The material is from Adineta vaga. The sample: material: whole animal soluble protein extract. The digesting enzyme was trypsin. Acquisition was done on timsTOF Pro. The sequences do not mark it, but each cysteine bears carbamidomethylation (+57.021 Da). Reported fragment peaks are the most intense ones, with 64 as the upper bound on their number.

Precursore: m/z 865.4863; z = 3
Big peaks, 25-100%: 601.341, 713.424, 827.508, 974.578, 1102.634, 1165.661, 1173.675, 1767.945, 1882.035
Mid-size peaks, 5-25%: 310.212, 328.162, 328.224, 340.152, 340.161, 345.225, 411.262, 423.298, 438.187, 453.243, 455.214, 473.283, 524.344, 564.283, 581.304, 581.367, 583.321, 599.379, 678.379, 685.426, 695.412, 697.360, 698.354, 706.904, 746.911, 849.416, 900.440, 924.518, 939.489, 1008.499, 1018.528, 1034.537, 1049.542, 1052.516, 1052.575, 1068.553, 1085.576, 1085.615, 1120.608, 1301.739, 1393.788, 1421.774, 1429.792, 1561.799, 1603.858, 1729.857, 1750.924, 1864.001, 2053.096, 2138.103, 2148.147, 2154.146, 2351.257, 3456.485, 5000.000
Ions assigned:
713.424,b7
827.508,y7
601.341,y5
1102.634,y9
974.578,y8
1173.675,y10
1165.661,b11
1882.035,y16
1767.945,b16
473.283,y4
1301.739,y11
2154.146,y19
1052.575,b10
581.304,int. PNQIQ
695.412,b7-H2O
310.212,b3-H2O
328.224,b3
328.162,int. QQA
1393.788,a13
2053.096,y18
1429.792,y12
599.379,b6
924.518,b9
345.225,y3
685.426,a7
453.243,int. PNQI
423.298,b4-H2O
581.367,b6-H2O
340.161,int. PNQ
1421.774,b13
2351.257,y21-NH3
1085.615,y9-NH3
1603.858,b15-NH3
524.344,b5-H2O
1750.924,b16-NH3
1018.528,y18-NH3++
1864.001,b17-NH3
Assignment: LITITGNPNQIQQAQFLLQQAVR [0.99]
Modifications: none; Elemental formula: C115H192N34O34; Calculated monoisotopic mass: 2593.4340 Da; Matched intensity: 74%; Bonds covered: 16 of 22; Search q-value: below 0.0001; Neutral mass: 2593.437 Da; Stretches of unproven order: L1-T3, P8-N9, A21-R23